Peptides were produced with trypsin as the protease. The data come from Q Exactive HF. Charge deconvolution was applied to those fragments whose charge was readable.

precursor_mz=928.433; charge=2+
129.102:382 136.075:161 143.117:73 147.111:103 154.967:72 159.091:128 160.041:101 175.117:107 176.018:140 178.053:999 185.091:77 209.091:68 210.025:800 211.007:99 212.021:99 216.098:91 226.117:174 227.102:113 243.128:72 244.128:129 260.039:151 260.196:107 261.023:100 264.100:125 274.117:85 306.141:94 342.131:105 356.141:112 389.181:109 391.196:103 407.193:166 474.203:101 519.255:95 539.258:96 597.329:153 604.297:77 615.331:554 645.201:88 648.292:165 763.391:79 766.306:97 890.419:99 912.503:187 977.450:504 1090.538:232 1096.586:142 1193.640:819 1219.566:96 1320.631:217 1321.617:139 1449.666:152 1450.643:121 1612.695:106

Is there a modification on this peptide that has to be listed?
No, there is none to report.

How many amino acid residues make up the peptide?
Residues: 15.

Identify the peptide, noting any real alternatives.
DKYETELSELEQSER [high]

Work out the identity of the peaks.
- Imm-Y, 136.075
- y1, 175.117
- b2-H2O, 226.117
- b2-NH3, 227.102
- b2, 244.128
- b3-H2O, 389.181
- y3, 391.196
- b3, 407.193
- y4, 519.255
- y5, 648.292
- y7, 890.419
- y8, 977.450
- y9, 1090.538
- y10, 1219.566
- y11, 1320.631
- y12, 1449.666

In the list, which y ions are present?
y1, y3, y4, y5, y7, y8, y9, y10, y11 and y12.

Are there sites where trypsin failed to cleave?
Cleavage did not occur after K2; the total is 1.